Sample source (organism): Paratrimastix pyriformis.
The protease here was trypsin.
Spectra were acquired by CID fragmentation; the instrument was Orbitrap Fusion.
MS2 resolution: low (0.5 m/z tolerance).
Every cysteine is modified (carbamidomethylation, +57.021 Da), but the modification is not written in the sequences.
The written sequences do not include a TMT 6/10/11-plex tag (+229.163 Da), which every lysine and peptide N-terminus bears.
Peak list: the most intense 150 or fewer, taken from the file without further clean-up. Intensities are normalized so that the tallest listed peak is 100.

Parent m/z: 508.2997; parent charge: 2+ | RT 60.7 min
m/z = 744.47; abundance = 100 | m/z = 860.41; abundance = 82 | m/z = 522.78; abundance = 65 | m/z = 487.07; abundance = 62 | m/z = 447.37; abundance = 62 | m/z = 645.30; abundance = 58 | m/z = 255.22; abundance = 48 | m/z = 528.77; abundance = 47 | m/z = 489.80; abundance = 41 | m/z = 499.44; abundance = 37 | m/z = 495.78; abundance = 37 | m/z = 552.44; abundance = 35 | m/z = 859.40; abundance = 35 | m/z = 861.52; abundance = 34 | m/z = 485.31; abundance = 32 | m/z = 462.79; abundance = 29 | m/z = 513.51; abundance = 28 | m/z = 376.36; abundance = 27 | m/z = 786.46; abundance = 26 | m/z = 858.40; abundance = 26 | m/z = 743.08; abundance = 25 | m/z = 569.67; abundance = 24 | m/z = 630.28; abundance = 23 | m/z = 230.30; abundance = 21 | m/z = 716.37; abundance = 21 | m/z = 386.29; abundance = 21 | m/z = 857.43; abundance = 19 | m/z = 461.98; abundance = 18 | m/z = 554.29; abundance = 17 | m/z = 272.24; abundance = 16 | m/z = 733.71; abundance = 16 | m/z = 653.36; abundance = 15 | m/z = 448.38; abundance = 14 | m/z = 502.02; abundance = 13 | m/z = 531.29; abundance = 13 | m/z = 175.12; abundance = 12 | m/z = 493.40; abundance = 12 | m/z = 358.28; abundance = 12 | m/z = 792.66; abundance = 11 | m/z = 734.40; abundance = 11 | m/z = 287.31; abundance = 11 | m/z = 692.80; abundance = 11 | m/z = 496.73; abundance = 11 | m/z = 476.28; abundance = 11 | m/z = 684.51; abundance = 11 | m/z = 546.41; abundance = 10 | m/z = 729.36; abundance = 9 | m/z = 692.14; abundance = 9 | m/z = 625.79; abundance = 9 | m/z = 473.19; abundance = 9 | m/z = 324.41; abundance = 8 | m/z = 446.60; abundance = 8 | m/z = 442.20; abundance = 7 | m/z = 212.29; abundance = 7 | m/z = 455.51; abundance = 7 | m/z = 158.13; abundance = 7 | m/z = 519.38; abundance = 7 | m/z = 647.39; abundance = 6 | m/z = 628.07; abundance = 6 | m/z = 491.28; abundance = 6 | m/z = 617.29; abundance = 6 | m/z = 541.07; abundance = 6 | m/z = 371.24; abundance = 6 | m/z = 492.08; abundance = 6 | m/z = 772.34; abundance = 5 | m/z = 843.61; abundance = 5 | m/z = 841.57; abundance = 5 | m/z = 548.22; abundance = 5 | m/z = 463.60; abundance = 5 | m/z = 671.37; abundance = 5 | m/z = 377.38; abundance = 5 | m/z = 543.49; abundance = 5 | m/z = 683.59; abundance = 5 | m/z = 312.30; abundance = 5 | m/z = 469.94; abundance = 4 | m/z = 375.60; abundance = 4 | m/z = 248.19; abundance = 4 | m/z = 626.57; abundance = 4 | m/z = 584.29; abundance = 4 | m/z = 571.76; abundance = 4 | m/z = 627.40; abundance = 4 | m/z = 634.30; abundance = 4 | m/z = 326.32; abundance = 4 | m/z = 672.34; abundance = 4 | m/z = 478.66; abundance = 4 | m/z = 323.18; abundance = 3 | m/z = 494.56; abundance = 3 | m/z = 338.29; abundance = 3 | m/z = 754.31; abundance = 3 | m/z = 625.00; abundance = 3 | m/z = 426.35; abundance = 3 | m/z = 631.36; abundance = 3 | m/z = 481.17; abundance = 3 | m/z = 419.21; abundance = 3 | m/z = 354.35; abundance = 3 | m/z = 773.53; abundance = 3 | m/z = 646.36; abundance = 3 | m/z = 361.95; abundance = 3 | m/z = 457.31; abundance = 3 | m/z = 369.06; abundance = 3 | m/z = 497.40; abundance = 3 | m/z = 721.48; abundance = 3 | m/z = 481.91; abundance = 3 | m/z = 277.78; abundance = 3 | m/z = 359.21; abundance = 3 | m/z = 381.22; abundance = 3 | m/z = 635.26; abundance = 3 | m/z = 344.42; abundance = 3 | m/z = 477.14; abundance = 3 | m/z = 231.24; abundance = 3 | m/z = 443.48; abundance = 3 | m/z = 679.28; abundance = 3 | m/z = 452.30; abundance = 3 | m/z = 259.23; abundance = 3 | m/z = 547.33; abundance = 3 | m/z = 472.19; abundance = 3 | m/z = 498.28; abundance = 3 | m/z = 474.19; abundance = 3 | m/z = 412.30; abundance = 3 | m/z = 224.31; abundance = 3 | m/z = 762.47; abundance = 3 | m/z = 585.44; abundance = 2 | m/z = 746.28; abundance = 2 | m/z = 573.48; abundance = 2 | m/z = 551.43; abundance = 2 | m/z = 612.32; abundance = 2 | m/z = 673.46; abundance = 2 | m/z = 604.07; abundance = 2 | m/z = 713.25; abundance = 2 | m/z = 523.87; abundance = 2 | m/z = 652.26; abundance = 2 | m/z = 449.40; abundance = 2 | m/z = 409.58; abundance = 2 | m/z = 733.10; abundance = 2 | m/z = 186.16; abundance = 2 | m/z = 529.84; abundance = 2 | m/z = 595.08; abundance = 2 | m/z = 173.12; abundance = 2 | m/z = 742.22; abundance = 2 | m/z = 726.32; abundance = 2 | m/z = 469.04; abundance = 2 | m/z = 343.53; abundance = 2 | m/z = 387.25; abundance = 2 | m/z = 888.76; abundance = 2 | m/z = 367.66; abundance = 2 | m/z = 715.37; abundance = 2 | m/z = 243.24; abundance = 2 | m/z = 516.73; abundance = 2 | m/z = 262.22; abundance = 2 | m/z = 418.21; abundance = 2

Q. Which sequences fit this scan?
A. GVVCVPR, high, 99%

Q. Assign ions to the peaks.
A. 175.12 (y(1)), 259.23 (a(1)), 272.24 (y(2)), 287.31 (b(1)), 358.28 (a(2)), 371.24 (y(3)), 386.29 (b(2)), 387.25 (b(2) iso1), 457.31 (a(3)), 485.31 (b(3)), 499.44 (p-H2O++), 531.29 (y(4)), 630.28 (y(5)), 631.36 (y(5) iso1), 645.30 (b(4)), 646.36 (b(4) iso1), 729.36 (y(6)), 744.47 (b(5))

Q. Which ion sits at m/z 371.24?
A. Ion y(3) is the peak at m/z 371.24: the last 3 residues (VPR), charge 1+.

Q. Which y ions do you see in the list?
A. y1, y2, y3, y4, y5 and y6.

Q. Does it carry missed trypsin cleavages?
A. The peptide contains none.